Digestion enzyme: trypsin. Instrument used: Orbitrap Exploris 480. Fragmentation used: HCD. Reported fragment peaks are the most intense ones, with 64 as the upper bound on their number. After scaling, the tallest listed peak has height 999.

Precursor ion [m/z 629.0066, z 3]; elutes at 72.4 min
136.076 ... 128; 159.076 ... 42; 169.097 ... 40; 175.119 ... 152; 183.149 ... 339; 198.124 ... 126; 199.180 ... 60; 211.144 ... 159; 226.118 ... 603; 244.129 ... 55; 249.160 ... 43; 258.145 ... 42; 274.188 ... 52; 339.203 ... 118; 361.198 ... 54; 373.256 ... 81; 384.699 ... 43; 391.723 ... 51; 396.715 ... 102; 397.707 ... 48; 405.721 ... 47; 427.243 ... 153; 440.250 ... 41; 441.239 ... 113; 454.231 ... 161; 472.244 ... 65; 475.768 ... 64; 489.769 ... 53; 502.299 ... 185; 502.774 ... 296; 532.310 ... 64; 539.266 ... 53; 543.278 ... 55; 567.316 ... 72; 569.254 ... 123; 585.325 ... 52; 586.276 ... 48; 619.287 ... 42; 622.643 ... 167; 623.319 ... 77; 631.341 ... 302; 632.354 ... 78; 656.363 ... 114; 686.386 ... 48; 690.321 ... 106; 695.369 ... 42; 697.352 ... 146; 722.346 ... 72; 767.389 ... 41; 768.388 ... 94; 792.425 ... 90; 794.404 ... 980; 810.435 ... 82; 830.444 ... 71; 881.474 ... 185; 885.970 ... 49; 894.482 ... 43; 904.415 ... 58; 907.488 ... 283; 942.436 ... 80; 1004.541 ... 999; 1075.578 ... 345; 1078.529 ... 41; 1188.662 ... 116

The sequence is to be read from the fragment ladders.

The precursor ion (m/z 629.0066, charge 3+) has a neutral mass of 1883.998 Da.

y ions read from the C-terminal end; the starting point is water plus a proton (19.018):
y1 175.119: +156.101 = R
y2 274.188: +99.069 = V
y3 373.256: +99.068 = V
y4 502.299: +129.043 = E
y5 631.341: +129.042 = E
y6 794.404: +163.063 = Y
y7 907.488: +113.084 = L/I
y8 1004.541: +97.053 = P
y9 1075.578: +71.037 = A
y10 1188.662: +113.084 = L/I
Difference between MH+ and the last y ion: 696.34 = a gap that this step does not resolve

b ions, from the N-terminus, starting at a proton (1.007):
b2 226.118: +225.111 = a gap, perhaps P + Q
b3 339.203: +113.085 = L/I
b4 454.231: +115.028 = D
b5 569.254: +115.023 = D
b6 697.352: +128.098 = K
b7 810.435: +113.083 = L/I
b8 881.474: +71.039 = A

These singly charged ions give only part of the sequence: [gap 225.111]LDDKLAPLYEEVVR. Mass does not tell L from I, so L stands for either.

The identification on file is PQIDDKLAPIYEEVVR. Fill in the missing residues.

Gap 225.111 -> PQ (225.111)
The peptide's calculated mass is 1883.999 Da.

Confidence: confident, 99%
Annotation: 136.076 immonium Y; 169.097 int AP; 175.119 y1; 183.149 int PI-CO; 198.124 a2; 211.144 int PI; 226.118 b2; 244.129 int DK; 274.188 y2; 339.203 b3; 373.256 y3; 396.715 b7-H2O^2; 397.707 y6^2; 405.721 b7^2; 441.239 b8^2; 454.231 b4; 472.244 int IDDK; 489.769 b9^2; 502.299 y4; 502.774 y8^2; 569.254 b5; 631.341 y5; 697.352 b6; 792.425 b7-H2O; 794.404 y6; 810.435 b7; 830.444 y14^2; 881.474 b8; 885.970 y15-NH3^2; 894.482 y15^2; 907.488 y7; 1004.541 y8; 1075.578 y9; 1188.662 y10